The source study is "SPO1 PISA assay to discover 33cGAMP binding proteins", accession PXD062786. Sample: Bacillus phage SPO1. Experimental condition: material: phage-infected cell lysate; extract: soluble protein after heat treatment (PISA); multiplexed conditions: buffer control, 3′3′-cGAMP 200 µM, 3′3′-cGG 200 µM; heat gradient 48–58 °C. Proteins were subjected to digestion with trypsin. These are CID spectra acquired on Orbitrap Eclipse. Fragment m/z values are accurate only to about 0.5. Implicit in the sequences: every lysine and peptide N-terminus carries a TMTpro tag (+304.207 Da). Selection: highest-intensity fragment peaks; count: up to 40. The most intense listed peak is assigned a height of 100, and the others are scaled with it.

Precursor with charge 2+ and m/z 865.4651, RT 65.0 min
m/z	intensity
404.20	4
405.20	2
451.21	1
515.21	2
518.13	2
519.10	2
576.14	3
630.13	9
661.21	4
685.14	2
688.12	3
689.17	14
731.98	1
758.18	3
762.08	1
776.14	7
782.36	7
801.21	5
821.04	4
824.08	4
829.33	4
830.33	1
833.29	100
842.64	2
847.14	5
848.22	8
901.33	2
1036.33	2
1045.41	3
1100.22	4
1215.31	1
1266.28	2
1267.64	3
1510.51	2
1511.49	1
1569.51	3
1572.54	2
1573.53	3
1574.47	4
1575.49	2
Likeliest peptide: PLDQASESM(ox)K
Assignment confidence: fair, 75%
Alternatives: anything else [speculative, 25%]
Measured neutral mass: 1728.916 Da
Fragment assignments:
- b3, 630.13
- a5, 801.21
- y7, 1100.22
- b5, 829.33
- b7, 1045.41
- b4, 758.18
- y3, 685.14
- b5 M+1, 830.33